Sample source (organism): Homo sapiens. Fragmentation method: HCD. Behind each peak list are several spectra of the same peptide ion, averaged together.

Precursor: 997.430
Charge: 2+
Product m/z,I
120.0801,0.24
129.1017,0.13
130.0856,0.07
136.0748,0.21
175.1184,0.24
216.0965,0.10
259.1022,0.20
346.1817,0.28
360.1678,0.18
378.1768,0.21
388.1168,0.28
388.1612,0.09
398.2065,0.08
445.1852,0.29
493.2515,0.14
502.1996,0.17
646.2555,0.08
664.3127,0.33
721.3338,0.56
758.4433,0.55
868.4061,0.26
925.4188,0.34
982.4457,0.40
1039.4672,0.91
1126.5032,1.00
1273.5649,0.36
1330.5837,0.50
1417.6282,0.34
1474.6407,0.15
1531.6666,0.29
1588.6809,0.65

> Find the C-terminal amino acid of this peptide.
Arginine, R.

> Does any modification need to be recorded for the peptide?
No modification to report.

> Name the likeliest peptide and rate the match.
1. GGSGFGGGSGFSGGGFGGGGFGGGR (secure)

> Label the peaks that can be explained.
120.0801,imm. F
175.1184,y1
259.1022,b4
346.1817,y4
388.1612,b5-H2O
445.1852,b6-H2O
493.2515,y5
502.1996,b7-H2O
646.2555,b9-H2O
664.3127,y8
721.3338,y9
868.4061,y10
925.4188,y11
982.4457,y12
1039.4672,y13
1126.5032,y14
1417.6282,y17
1474.6407,y18
1531.6666,y19
1588.6809,y20

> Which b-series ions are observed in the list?
b4.

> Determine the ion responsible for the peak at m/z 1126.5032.
Ion y14 is the peak at m/z 1126.5032: the last 14 residues (SGGGFGGGGFGGGR), charge 1+.

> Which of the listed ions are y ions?
y1, y4, y5, y8, y9, y10, y11, y12, y13, y14, y17, y18, y19 and y20.